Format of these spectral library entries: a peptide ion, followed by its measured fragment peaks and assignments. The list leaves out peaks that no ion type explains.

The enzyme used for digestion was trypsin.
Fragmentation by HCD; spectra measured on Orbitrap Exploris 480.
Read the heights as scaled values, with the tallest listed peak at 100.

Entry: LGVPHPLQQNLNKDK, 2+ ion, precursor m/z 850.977
110.071 4.51 immonium H
129.103 12.62 y1-H2O
130.087 1.74 y1-NH3
147.113 2.83 y1
171.113 3.23 b2
207.124 12.72 PH-CO internal
235.119 40.60 PH internal
243.145 2.41 NK internal
262.140 7.35 y2
270.181 3.54 b3
367.236 2.91 b4
390.235 5.83 y3
445.258 1.37 PHPL internal
476.298 9.62 a5
487.253 1.45 y4-NH3
504.291 29.70 b5
658.855 1.59 y11-H2O++
659.351 3.44 y11-NH3++
667.863 7.18 y11++
694.391 1.36 PLQQNL internal
707.386 4.33 y12-H2O++
707.879 8.99 y12-NH3++
711.896 1.73 b13-NH3++
714.432 3.77 b7
716.390 100.00 y12++
731.406 3.30 y6
765.920 6.34 y13++
777.923 18.20 b14++
794.434 6.10 y14++
841.973 11.80 parent-H2O++
842.469 31.09 parent-NH3++
859.471 3.72 y7
987.523 4.58 y8
1084.592 4.44 b10
1100.611 3.71 y9
1311.723 7.72 b12
1334.718 7.02 y11
1431.773 11.06 y12
1439.809 2.98 b13
Chance of being right: 99%

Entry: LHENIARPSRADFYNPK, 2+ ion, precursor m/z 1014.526
102.055 3.60 immonium E
110.072 3.00 immonium H
129.103 10.92 y1-H2O
244.166 5.05 y2
251.152 3.91 b2
358.210 2.65 y3
668.342 19.04 y5
680.855 13.99 b12++
765.360 3.35 y6-H2O
783.374 2.69 y6
824.936 11.30 y14++
834.465 5.74 b7
835.937 4.16 b14++
884.436 5.46 b15-NH3++
892.950 18.04 b15++
941.461 3.07 b16++
949.458 4.05 y16-NH3++
993.500 11.72 y8-NH3
1005.526 29.74 parent-H2O++
1006.020 100.00 parent-NH3++
1194.600 4.27 y10
1360.710 13.70 b12
Chance of being right: 99%

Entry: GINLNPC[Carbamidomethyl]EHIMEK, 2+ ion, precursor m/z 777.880
102.055 1.58 immonium E
129.103 6.37 y1-H2O
130.087 3.17 y1-NH3
143.118 20.91 a2
147.113 6.15 y1
171.113 14.69 b2
200.139 9.34 IN-CO internal
228.134 15.77 IN internal
258.144 3.24 y2-H2O
276.156 4.51 y2
285.156 53.17 b3
342.178 6.83 NLN internal
370.245 8.77 a4
398.240 11.55 b4
407.196 8.81 y3
484.290 1.94 a5
495.258 5.83 b5-NH3
512.284 5.99 b5
520.281 3.41 y4
522.236 10.06 y8++
524.191 3.93 PC[Carbamidomethyl]EH internal
570.748 1.67 y9-NH3++
579.258 6.34 y9++
635.801 2.71 y10++
637.276 8.10 PC[Carbamidomethyl]EHI internal
657.336 7.22 y5
684.315 2.47 y11-NH3++
692.821 8.81 y11++
749.359 8.55 y12++
768.319 5.41 PC[Carbamidomethyl]EHIM internal
768.862 3.49 parent-H2O++
786.384 3.51 y6
946.414 4.90 y7
1025.458 4.20 y8-H2O
1035.473 3.17 b9
1043.466 100.00 y8
1139.491 2.01 y9-H2O
1140.485 4.74 y9-NH3
1148.554 3.70 b10
1157.510 35.45 y9
1270.597 7.82 y10
1279.598 2.63 b11
1384.638 5.28 y11
1408.647 2.02 b12
Chance of being right: 99%

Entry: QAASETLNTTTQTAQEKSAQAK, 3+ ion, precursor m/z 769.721
101.071 14.77 a1
102.055 49.02 immonium E
129.102 100.00 y1-H2O
147.113 12.87 y1
172.108 28.28 a2
182.093 9.74 b2-H2O
183.077 7.59 b2-NH3
200.103 31.00 b2
218.150 10.09 y2
254.114 11.10 b3-NH3
271.141 18.39 b3
341.145 11.15 b4-NH3
504.279 10.03 y5
571.238 9.06 b6-NH3
645.833 10.02 y12++
696.363 13.65 y13++
746.883 20.38 y14++
763.715 99.85 parent-H2O+++
795.402 12.21 y15-NH3++
803.906 48.54 y15++
860.448 34.52 y16++
889.469 13.43 y8
910.971 42.25 y17++
960.522 13.37 y9
975.500 16.54 y18++
975.993 21.85 y18++ M+1
1019.009 26.75 y19++
1054.535 37.59 y20++
1061.571 15.86 y10
1189.613 9.75 y11
1290.675 11.30 y12
Chance of being right: 99%